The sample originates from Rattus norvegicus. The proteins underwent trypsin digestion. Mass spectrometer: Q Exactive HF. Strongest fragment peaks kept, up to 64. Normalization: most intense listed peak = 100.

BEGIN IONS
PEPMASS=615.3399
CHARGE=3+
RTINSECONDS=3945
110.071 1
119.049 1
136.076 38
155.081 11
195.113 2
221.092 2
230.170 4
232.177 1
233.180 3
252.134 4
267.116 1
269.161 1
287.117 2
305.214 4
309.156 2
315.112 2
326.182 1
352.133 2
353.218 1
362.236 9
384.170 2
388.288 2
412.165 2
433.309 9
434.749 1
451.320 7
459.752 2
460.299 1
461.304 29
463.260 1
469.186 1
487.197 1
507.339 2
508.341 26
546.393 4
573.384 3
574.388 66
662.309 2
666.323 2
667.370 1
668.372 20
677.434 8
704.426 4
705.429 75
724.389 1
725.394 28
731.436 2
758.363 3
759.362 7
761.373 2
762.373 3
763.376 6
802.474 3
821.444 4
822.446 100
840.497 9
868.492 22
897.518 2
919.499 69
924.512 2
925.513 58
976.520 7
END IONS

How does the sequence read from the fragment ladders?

The uncharged mass of the precursor at m/z 615.3399 (3+) is 1842.998 Da.

y series, read from the C-terminus, beginning at water plus a proton (19.018):
y1 451.320: +432.302 = K(+304.21)
y2 508.341: +57.021 = G
y3 668.372: +160.031 = C(+57.02)
y4 725.394: +57.022 = G
y5 822.446: +97.052 = P
y6 919.499: +97.053 = P
y7 976.520: +57.021 = G
Last y -> MH+ (whole peptide): 867.49 = a gap, not read here

b ladder, starting at 1.007 for a proton, read from the N-terminus:
b1 362.236: +361.229 = G with the terminal +304.21
b2 461.304: +99.068 = V
b3 574.388: +113.084 = L/I
b4 705.429: +131.041 = M
b5 868.492: +163.063 = Y
b6 925.513: +57.021 = G

We match the spectrum to [TMTpro]-GVLMYGPPGC[Carbamidomethyl]GK[TMTpro], calculated mass 1842.998 Da. Telling L from I takes more than these masses.

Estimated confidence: confident, 99%
Peak assignments: [(136.08, "Y immonium"), (155.08, "internal GP"), (195.11, "internal PP"), (221.09, "internal YG"), (252.13, "internal GPP"), (305.21, "intact tag"), (309.16, "internal GPPG"), (315.11, "internal PGC[Carbamidomethyl]"), (352.13, "internal MYG"), (362.24, "b1"), (412.17, "internal PPGC[Carbamidomethyl]"), (433.31, "a2"), (451.32, "y1"), (461.30, "b2"), (469.19, "internal PPGC[Carbamidomethyl]G"), (508.34, "y2"), (546.39, "a3"), (574.39, "b3"), (668.37, "y3"), (677.43, "a4"), (705.43, "b4"), (725.39, "y4"), (822.45, "y5"), (840.50, "a5"), (868.49, "b5"), (897.52, "a6"), (919.50, "y6"), (925.51, "b6"), (976.52, "y7")]